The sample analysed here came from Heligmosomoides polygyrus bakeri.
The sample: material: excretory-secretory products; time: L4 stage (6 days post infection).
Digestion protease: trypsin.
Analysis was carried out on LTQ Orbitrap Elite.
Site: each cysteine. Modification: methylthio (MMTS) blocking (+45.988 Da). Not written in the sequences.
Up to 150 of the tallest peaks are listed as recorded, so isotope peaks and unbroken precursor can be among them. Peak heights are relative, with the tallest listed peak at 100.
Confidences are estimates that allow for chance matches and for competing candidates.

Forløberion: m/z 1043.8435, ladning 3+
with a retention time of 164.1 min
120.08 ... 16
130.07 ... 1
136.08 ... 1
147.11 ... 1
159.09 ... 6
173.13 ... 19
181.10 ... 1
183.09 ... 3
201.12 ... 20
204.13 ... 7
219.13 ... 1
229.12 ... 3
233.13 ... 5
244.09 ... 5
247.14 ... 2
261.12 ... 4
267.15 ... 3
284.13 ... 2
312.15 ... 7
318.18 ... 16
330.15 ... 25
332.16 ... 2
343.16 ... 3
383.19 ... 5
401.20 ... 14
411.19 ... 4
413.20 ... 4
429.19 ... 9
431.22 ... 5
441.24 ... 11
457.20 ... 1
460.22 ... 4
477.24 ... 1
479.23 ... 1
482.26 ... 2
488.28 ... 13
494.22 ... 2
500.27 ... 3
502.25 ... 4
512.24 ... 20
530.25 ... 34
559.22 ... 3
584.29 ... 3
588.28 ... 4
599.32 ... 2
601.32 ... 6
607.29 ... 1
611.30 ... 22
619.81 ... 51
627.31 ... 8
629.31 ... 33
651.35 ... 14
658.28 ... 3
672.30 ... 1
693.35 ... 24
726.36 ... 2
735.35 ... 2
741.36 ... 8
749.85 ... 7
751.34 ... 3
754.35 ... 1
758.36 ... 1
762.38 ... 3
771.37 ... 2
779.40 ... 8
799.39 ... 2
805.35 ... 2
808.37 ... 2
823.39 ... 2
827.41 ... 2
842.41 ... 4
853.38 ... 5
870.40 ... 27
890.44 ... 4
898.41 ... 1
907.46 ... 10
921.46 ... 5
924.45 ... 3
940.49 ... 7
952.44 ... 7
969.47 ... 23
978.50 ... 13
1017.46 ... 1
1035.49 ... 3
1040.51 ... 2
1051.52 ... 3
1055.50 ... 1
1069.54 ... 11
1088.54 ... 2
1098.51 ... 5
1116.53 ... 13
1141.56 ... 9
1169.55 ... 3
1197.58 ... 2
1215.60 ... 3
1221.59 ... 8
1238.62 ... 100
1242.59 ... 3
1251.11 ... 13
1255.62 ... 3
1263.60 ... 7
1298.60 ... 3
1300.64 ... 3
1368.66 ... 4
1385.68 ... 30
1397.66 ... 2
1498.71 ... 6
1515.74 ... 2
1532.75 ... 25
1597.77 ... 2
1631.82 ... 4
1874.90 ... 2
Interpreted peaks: 147.11 y1, 204.13 y2, 318.18 y3, 488.28 y5, 651.35 y6, 779.40 y7, 907.46 y8, 978.50 y9, 1141.56 y10, 1238.62 y11, 619.81 y11++, 1385.68 y12, 693.35 y12++, 1532.75 y13, 1631.82 y14, 1874.90 y16, 1251.11 y21++, 1300.64 y22++, 401.20 b4, 530.25 b5, 629.31 b6, 726.36 b7, 827.41 b8, 940.49 b9, 1069.54 b10, 1255.62 b11, 1498.71 b13, 1597.77 b14, 762.38 y7-NH3, 890.44 y8-NH3, 1221.59 y11-NH3, 1368.66 y12-NH3, 1515.74 y13-NH3, 1242.59 y21-NH3++, 383.19 b4-H2O, 512.24 b5-H2O, 611.30 b6-H2O, 1051.52 b10-H2O, 173.13 a2, 502.25 a5, 601.32 a6, 229.12 VE internal, 233.13 PY-CO internal, 244.09 NE internal, 247.14 VF internal, 261.12 PY internal, 332.16 PYA internal, 343.16 NEV internal, 441.24 PTLE internal, 460.22 PYAQ internal, 479.23 FPYA internal, 588.28 PYAQQ internal, 627.31 PTLEW internal, 741.36 PTLEWN internal, 751.34 PYAQQY internal, 120.08 Imm-F, 136.08 Imm-Y, 159.09 Imm-W
What it could be:
  TVEAEVPTLEWNEVFFPYAQQYGINGK (confidence 99%)
Modified residues: none; Calculated mass: 3128.5131 Da; Precursor error: -1.4 ppm; Share of listed intensity explained: 72%; Backbone bonds with an ion: 21 of 26; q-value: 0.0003; Protein match: Piwi domain-containing protein (HPBE_LOCUS10154, A0A183FQV4); Location: 34-60; Species: Heligmosomoides polygyrus; Order taken from the database: T1-A4, N12-E13, G23-I24